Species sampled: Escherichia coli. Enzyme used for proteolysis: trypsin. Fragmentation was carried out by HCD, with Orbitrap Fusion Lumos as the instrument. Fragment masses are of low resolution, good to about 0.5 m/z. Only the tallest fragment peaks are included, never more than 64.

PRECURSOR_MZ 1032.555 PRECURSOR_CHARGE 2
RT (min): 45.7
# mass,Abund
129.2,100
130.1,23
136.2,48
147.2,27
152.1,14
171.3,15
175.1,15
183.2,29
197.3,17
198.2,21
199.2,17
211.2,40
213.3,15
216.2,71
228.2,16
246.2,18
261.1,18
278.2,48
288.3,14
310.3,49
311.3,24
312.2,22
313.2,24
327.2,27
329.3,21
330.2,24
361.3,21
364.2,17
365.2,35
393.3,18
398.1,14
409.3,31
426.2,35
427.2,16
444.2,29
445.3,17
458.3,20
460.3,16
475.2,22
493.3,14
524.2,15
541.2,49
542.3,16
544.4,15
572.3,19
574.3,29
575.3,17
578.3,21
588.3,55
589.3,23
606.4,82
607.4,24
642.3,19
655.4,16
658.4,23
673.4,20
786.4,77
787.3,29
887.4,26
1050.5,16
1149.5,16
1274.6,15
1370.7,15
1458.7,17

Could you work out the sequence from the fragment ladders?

Given a precursor m/z of 1032.555 and a charge of 2+, the neutral mass equals 2063.095 Da.

Reading from the C-terminal end, the y series starts at water plus a proton (19.018):
y1 147.2: +128.2 = K/Q
y2 246.2: +99.0 = V
y3 361.3: +115.1 = D
y4 460.3: +99.0 = V
y5 574.3: +114.0 = N
y7 786.4: +212.1 = tentatively D + P, or L/I + V, order unknown
y8 887.4: +101.0 = T
y9 1050.5: +163.1 = Y
y10 1149.5: +99.0 = V
y 1458.7: +309.2 = unidentified residues
The last y ion falls 605.4 short of MH+, which corresponds to unidentified residues

b series, N-terminal residue first, counted from a proton (1.007):
b2 278.2: +277.2 = tentatively N + Y, order unknown
b3 365.2: +87.0 = S
b4 493.3: +128.1 = K/Q
b5 606.4: +113.1 = L/I

These singly charged ions give only part of the sequence: {277.2}S(K/Q)L{309.2}VYT{212.1}NVDV(K/Q). I and L are not distinguished.

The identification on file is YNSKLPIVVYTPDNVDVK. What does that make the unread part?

YN accounts for the 277.2 gap (calc. 277.106).
PIV accounts for the 309.2 gap (calc. 309.205).
PD accounts for the 212.1 gap (calc. 212.080).
Calculated mass 2063.094 Da; observed 2063.095 Da.

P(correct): 99%
Ions assigned: y1-H2O at 129.2; y1 at 147.2; y2-H2O at 228.2; y2 at 246.2; b2-NH3 at 261.1; b2 at 278.2; y3 at 361.3; b3 at 365.2; y4 at 460.3; b4-H2O at 475.2; b4 at 493.3; y5 at 574.3; a5 at 578.3; b5-H2O at 588.3; b5 at 606.4; b5+i at 607.4; y7 at 786.4; y7+i at 787.3; y8 at 887.4; y9 at 1050.5; y10 at 1149.5; y13 at 1458.7